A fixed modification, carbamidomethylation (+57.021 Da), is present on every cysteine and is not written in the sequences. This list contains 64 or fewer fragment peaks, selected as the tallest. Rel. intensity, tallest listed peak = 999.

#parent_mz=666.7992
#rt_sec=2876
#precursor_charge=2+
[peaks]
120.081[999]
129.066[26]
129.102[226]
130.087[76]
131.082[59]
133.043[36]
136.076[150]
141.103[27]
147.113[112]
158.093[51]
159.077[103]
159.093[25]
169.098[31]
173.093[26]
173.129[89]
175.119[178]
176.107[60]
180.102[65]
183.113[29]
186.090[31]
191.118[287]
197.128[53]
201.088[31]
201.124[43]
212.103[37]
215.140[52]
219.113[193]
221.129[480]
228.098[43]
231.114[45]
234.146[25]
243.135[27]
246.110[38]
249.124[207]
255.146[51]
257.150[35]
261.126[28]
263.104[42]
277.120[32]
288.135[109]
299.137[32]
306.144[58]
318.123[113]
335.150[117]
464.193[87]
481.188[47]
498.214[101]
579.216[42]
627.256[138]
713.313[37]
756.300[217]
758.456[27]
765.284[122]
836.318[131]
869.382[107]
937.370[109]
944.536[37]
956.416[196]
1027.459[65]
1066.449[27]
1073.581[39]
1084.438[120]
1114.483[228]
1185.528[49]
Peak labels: {"120.081": "imm(F)", "131.082": "internal AS-CO", "133.043": "imm(C(cam))", "136.076": "imm(Y)", "158.093": "y1-NH3+", "159.077": "internal AS", "173.129": "internal SI-CO", "175.119": "y1+", "183.113": "internal SI-H2O", "191.118": "a2+", "201.124": "internal SI", "215.140": "internal IE-CO", "219.113": "b2+", "228.098": "internal SAS-H2O", "243.135": "internal IE", "246.110": "internal SAS", "288.135": "b3-H2O+", "306.144": "b3+", "318.123": "y2-NH3+", "335.150": "y2+", "481.188": "y3-NH3+", "498.214": "y3+", "627.256": "y4+", "756.300": "y5+", "869.382": "y6+", "956.416": "y7+", "1027.459": "y8+", "1114.483": "y9+", "1185.528": "y10+"}
Candidate: FASASIEEYCR
Posterior probability: 99%
Other possibilities: none
Calculated mass: 1331.5816 Da
Share of listed intensity explained: 60%
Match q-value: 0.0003
Source protein: Uncharacterized protein (TDE_0160, Q73RD0)
Likely co-fragmented peptide: TFFTAGEDECR, charge 2, m/z 666.78; its peaks: b2+ 249.124, y3+ 464.193, y4+ 579.216, y6+ 765.284, y7+ 836.318, y8+ 937.370, y9+ 1084.438

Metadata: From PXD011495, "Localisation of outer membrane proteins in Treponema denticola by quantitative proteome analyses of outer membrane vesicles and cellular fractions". Organism(s): Treponema denticola ATCC 35405. Recorded for this sample: strain: ATCC 35405. Enzymatic digestion was performed using trypsin. MS/MS on Q Exactive, fragmentation by HCD.